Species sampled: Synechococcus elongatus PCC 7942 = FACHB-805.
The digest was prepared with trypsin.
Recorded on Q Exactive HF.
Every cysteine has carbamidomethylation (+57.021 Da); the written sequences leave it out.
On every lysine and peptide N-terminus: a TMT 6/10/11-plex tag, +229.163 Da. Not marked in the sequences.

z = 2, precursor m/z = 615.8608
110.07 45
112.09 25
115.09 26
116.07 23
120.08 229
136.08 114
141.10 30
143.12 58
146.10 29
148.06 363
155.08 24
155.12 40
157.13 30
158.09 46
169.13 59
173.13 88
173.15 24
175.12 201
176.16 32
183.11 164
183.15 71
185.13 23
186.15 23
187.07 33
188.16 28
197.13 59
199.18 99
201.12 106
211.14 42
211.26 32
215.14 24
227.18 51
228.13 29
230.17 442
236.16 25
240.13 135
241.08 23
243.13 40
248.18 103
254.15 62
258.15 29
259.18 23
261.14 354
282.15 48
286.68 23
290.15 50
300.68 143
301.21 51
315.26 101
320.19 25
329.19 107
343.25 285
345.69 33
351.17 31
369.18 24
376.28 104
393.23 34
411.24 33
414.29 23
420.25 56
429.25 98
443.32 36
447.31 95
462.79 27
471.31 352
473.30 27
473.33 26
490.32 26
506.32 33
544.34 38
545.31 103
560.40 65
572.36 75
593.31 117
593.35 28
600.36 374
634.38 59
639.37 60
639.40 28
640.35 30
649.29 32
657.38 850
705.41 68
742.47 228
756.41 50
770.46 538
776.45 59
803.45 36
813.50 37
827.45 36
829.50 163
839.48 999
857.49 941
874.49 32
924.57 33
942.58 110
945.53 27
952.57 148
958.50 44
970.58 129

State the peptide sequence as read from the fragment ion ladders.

A neutral mass of 1229.707 Da follows from the precursor at m/z 615.8608 with charge 2+.

b series | from N-terminus | start H+ (1.007):
b1 343.25: +342.24 = L/I with the terminal +229.16
b2 471.31: +128.06 = Q
b3 600.36: +129.05 = E
b4 657.38: +57.02 = G
b5 770.46: +113.08 = L/I
b6 857.49: +87.03 = S
b7 970.58: +113.09 = L/I
Between the last b ion and the whole peptide (MH+ - H2O): 242.12 = a gap that fits E + L/I (order open)

Putting the steps together: LQEGLSL<242.12>. This is not a full sequence. Any L could be I.

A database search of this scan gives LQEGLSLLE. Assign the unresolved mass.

LE accounts for the 242.12 gap (calc. 242.127).
Peptide mass: 1229.707 Da (calculated).

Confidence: 99%
Fragment assignments: 839.48 (b6-H2O) | 857.49 (b6) | 657.38 (b4) | 770.46 (b5) | 230.17 (cleaved tag) | 600.36 (b3) | 148.06 (y1) | 261.14 (y2) | 471.31 (b2) | 343.25 (b1) | 742.47 (a5) | 183.11 (internal LS-H2O) | 829.50 (a6) | 952.57 (b7-H2O) | 240.13 (internal GLS-H2O) | 970.58 (b7) | 942.58 (a7) | 201.12 (internal LS) | 315.26 (a1) | 199.18 (internal LL-CO) | 173.13 (internal LS-CO) | 572.36 (a3) | 639.37 (b4-H2O) | 227.18 (internal LL) | 243.13 (y2-H2O) | 443.32 (a2) | 187.07 (internal EG) | 640.35 (b4-NH3) | 258.15 (internal GLS)